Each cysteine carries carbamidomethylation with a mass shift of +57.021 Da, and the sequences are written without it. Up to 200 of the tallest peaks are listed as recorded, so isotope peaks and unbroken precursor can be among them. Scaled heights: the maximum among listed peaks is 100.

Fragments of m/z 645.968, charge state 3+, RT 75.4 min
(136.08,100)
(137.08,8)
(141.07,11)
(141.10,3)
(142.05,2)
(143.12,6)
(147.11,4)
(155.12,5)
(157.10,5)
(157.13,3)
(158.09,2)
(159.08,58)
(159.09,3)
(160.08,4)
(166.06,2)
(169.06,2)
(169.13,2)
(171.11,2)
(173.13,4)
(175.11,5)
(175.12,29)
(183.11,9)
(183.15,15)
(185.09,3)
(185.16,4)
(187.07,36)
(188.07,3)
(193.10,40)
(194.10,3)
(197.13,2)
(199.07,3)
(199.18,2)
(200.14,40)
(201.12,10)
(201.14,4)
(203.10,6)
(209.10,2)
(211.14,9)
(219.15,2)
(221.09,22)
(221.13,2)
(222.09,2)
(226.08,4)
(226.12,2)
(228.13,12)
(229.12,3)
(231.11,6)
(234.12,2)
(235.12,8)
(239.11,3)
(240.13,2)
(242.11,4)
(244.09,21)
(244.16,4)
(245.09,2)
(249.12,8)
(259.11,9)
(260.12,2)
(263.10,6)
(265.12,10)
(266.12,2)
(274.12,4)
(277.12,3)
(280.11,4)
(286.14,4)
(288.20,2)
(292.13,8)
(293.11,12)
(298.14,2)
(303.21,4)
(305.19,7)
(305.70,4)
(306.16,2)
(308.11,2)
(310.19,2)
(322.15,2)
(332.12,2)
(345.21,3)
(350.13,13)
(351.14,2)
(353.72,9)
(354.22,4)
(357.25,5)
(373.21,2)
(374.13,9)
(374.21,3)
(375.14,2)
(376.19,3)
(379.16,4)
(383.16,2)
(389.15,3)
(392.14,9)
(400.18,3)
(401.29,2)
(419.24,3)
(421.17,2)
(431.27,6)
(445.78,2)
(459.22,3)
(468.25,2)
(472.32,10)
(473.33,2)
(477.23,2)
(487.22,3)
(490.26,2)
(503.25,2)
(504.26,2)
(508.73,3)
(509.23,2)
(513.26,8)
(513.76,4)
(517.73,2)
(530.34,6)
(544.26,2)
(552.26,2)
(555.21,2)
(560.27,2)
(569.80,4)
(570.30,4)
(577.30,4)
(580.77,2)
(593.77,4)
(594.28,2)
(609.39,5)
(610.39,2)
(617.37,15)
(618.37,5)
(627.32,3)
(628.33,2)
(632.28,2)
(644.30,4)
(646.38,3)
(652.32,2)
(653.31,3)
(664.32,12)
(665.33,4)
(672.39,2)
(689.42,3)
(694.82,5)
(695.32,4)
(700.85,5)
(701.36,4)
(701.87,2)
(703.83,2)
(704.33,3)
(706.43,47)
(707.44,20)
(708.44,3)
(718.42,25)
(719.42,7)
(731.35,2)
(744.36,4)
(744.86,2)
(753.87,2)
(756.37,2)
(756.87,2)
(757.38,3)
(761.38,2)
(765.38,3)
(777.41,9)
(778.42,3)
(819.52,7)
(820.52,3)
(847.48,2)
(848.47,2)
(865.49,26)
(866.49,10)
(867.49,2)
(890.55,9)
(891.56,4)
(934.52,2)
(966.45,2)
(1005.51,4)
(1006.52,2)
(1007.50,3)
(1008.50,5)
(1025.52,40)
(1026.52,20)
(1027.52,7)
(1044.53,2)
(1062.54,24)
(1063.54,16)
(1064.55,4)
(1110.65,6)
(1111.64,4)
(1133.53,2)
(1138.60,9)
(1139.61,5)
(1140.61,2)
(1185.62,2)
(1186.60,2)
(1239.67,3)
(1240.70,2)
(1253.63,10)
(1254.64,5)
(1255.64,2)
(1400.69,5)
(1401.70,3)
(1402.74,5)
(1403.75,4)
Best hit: DAGYEFDICFTSVQKR, probability 99%
Intensity explained: 60% | Protein's organism: Homo sapiens | Neutral mass: 1934.882 Da
Peak identities:
immonium Y 136.08
a2 159.08
internal VQ-CO 200.14
y8 1025.52
internal GY-CO 193.10
b2 187.07
y1 175.12
y7 865.49
y6 718.42
internal GY 221.09
b3 244.09
y8 M+1 1026.52
y5 617.37
internal GYE 350.13
internal YE 293.11
internal VQ 228.13
y7 M+1 866.49
y10 1253.63
internal YE-CO 265.12
internal DI-CO 201.12
internal EFD-H2O 374.13
y9 1138.60
internal EF-H2O 259.11
internal EFD 392.14
y8²⁺ 513.26
immonium Y M+1 137.08
internal AGY 292.13
internal FT 249.12
y6 M+1 719.42
y8 M+2 1027.52
y3 431.27
internal FD 263.10
internal FT-H2O 231.11
y4 530.34
y11²⁺ 700.85
y10 M+1 1254.64
y8-NH3 1008.50
y11 1400.69
y9 M+1 1139.61
y5 M+1 618.37
y9²⁺ 569.80
y8²⁺ M+1 513.76
y2 303.21
internal IC 274.12
internal CF-CO 280.11
y9²⁺ M+1 570.30
internal VQ-CO M+1 201.14
b3-H2O 226.08
a2 M+1 160.08
b4-H2O 389.15
y12-H2O²⁺ M+2 757.38
y11 M+1 1401.70
internal GY-CO M+1 194.10
y8-H2O 1007.50
internal FDI 376.19
y10²⁺ 627.32
y12²⁺ 765.38
b2 M+1 188.07
internal DI 229.12
internal EF 277.12
internal GYE-H2O 332.12
y7 M+2 867.49
y10 M+2 1255.64
y8-H2O²⁺ 504.26
b2-H2O 169.06
b3 M+1 245.09
internal GYE M+1 351.14
internal GY M+1 222.09
y9 M+2 1140.61
y7-H2O 847.48
y1-NH3 158.09
y12-H2O²⁺ 756.37
y12-H2O²⁺ M+1 756.87
internal EFD-H2O M+1 375.14
internal YEFD 555.21
internal FT-CO 221.13
internal CF 308.11
internal AGYE 421.17
internal YE-CO M+1 266.12

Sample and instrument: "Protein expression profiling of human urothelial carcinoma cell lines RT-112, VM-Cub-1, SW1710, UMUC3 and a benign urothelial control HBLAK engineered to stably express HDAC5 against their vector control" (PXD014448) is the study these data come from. The biological source of the sample is Homo sapiens. The sample: strain: UM-UC-3; material: cultured cells; genotype: empty vector control; health: urothelial carcinoma; medium: DMEM GlutaMAX with 10% fetal calf serum. The digestion used trypsin. Recorded with HCD fragmentation (instrument: Q Exactive).